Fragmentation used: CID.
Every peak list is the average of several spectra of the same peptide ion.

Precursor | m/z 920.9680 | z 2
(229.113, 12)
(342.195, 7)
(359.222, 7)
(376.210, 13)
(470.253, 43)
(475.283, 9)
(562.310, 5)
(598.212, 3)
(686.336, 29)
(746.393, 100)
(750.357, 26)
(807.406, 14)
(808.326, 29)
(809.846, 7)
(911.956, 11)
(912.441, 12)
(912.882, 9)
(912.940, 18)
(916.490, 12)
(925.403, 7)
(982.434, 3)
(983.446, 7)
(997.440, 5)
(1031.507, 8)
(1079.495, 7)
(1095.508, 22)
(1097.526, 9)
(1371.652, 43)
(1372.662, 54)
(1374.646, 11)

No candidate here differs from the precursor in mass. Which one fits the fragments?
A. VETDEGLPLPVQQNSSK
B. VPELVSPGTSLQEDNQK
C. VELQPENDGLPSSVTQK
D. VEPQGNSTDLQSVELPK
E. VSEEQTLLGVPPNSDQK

Choice C, VELQPENDGLPSSVTQK. Ion matches (b and y): 1 for A, 0 for B, 15 for C, 1 for D and 0 for E.

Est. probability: 99%
Fragment assignments: 746.393 = y7+ | 1372.662 = y13+ M+1 | 470.253 = b4+ | 1371.652 = y13+ | 686.336 = y13++ | 750.357 = y14++ | 1095.508 = b10+ | 912.940 = p-NH3++ M+1 | 376.210 = y3+ | 916.490 = y9+ | 912.441 = p-NH3++ | 229.113 = b2+ | 911.956 = p-H2O++ | 475.283 = y4+ | 1031.507 = y10+ | 925.403 = b8+ | 342.195 = b3+ | 562.310 = y5+ | 982.434 = b9+